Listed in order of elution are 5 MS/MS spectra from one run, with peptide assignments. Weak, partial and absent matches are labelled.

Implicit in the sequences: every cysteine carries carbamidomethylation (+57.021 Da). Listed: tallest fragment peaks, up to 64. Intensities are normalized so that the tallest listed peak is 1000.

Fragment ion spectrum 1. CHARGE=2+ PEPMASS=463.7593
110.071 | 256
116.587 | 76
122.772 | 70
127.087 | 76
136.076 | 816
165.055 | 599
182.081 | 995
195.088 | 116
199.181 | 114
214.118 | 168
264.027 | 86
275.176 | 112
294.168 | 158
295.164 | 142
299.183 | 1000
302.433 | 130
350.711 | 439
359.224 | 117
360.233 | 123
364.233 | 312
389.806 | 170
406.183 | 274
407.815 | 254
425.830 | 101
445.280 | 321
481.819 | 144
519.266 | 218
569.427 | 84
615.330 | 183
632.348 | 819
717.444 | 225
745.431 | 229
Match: none found
Neutral mass: 925.504 Da

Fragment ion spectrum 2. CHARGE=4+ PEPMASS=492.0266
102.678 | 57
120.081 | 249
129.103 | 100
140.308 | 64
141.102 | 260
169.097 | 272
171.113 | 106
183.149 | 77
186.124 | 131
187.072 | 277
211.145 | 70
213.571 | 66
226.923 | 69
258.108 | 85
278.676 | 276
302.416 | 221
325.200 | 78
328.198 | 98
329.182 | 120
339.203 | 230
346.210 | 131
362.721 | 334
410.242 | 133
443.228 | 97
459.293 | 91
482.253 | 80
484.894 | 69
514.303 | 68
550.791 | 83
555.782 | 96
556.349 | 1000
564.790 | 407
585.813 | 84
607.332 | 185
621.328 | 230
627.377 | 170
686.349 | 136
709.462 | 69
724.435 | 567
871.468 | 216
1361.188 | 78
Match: AN[+0.9840]AGKPKDPTFIPAPIQAK 0.98
From protein: Angiotensinogen (AGT, P01019)
Location: 48-66
Organism: Homo sapiens
Neutral mass: 1964.077 Da
Order taken from the database: A1-N2, G4-K5, P6-F11, Q17-K19
Labelled peaks: 120.081 imm F | 129.103 y1-H2O | 141.102 internal PA-CO | 169.097 internal PA | 183.149 internal IP-CO | 186.124 internal GK | 187.072 b2 | 211.145 internal IP | 258.108 b3 | 278.676 y5^2+ | 328.198 y3-H2O | 329.182 y3-NH3 | 339.203 internal PIQ | 346.210 y3 | 362.721 y7^2+ | 410.242 internal APIQ | 443.228 b5 | 459.293 y4 | 482.253 b10-H2O^2+ | 555.782 b11-H2O^2+ | 556.349 y5 | 564.790 b11^2+ | 621.328 b12^2+ | 627.377 y6 | 686.349 internal PKDPTF | 724.435 y7

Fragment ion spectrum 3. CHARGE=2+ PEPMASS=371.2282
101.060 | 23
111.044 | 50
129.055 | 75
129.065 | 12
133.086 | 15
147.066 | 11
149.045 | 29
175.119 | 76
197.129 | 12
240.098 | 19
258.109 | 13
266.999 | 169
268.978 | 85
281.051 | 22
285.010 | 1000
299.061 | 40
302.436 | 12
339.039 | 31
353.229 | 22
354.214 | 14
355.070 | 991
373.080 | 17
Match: AGKPGRR 0.40
Neutral mass: 740.442 Da
Labelled peaks: 129.065 b2 | 175.119 y1 | 354.214 b4

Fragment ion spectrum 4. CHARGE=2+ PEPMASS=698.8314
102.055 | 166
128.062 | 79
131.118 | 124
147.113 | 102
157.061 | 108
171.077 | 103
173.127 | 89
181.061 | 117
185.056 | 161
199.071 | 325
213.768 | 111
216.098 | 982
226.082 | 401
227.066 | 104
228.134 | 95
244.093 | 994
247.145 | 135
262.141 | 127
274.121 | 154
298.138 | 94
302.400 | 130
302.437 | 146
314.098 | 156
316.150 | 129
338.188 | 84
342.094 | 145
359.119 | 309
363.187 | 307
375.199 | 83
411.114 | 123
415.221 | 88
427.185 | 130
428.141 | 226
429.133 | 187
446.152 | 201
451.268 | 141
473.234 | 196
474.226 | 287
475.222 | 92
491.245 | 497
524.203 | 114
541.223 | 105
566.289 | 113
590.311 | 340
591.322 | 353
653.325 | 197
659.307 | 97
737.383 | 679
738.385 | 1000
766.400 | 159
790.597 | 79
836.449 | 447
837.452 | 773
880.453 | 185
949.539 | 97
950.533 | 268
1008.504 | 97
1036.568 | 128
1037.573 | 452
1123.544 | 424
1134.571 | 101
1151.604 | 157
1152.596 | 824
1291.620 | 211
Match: ICDQNLSDLYR 0.90
From protein: Leucine-rich alpha-2-glycoprotein (LRG1, P02750)
Location: 302-312
Organism: Homo sapiens
Neutral mass: 1395.648 Da
Cleavage: one end was not made by the enzyme
Order taken from the database: I1-C2, Y10-R11
Labelled peaks: 274.121 b2 | 338.188 y2 | 375.199 y6-NH3^2+ | 451.268 y3 | 566.289 y4 | 653.325 y5 | 766.400 y6 | 880.453 y7 | 1008.504 y8 | 1123.544 y9

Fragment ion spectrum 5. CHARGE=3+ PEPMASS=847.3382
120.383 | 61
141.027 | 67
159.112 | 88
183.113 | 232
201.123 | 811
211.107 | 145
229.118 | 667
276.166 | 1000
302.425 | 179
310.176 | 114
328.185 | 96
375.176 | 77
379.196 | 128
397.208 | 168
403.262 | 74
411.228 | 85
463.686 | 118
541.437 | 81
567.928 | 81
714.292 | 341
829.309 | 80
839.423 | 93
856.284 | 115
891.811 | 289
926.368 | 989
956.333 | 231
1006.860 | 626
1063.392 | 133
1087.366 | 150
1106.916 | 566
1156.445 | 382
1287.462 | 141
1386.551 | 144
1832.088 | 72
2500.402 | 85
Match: EVVSLTEACCAEGADPDCYDTR with a sodium ion in place of a proton (+21.982 Da) (unlocalised) 0.90
From protein: Vitamin D-binding protein (GC, P02774)
Location: 66-87
Organism: Homo sapiens
Neutral mass: 2538.993 Da
Labelled peaks: 201.123 a2 | 211.107 b2-H2O | 229.118 b2 | 276.166 y2 | 310.176 b3-H2O | 328.185 b3 | 397.208 b4-H2O | 463.686 y7^2+ | 714.292 y5 | 829.309 y6 | 856.284 y14^2+ | 891.811 y15^2+ | 926.368 y7 | 956.333 y16^2+ | 1006.860 y17^2+ | 1063.392 y8 | 1106.916 y19^2+ | 1156.445 y20^2+

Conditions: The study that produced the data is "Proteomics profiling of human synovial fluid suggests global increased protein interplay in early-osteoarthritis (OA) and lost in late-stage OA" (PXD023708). This one is from Homo sapiens. The enzyme used for digestion was trypsin. Instrument and fragmentation method: Q Exactive HF-X, HCD.